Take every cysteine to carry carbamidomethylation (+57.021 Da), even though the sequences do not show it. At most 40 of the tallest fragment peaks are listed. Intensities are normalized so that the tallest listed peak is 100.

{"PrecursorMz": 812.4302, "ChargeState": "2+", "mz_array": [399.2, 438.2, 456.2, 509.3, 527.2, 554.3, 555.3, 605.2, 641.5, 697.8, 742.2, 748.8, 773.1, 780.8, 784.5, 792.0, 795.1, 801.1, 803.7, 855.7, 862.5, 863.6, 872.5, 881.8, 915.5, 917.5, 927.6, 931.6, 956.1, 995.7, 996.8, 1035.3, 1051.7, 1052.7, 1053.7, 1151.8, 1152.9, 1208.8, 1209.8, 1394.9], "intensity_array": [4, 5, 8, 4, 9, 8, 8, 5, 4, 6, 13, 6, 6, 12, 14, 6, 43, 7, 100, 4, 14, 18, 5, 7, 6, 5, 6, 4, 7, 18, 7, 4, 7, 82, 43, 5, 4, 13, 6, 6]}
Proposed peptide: QTGEGVGPQEYTLLK[Label:2H(4)]
Reliability: 0.99
Also possible: n/a
PTMs: a SILAC label on K15; Chemical formula: C71H110[2H]4N18O25; Calculated mass: 1622.8454 Da; Matched intensity: 63%; Bonds covered: 6 of 14; From protein: Leucine--tRNA ligase, cytoplasmic (LARS1, Q9P2J5); Species: Homo sapiens; Order not shown by the fragments: Q1-T2, G3-E4, P8-E10, Y11-K15
What each peak is: y(5) = 641.5; y(8) = 995.7; y(9) = 1052.7; y(9)(2+) = 527.2; y(10) = 1151.8; y(11) = 1208.8; y(11)(2+) = 605.2; y(13) = 1394.9; y(7)-NH3 = 881.8; b(4)-NH3 = 399.2; b(5)-NH3 = 456.2; b(6)-H2O = 554.3; b(6)-NH3 = 555.3; parent-H2O(2+) = 803.7; y(8) isotope = 996.8; y(9) isotope = 1053.7; y(10) isotope = 1152.9; y(11) isotope = 1209.8

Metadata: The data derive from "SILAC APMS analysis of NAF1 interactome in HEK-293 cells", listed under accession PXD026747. organism=Homo sapiens. Experimental condition: strain: Flp-In T-REx 293; material: cells; time: 3 h induction. The digestion used trypsin. Measurements were performed with LTQ Orbitrap Elite as the instrument. Fragments were measured at unit resolution, so match them within 0.5 m/z.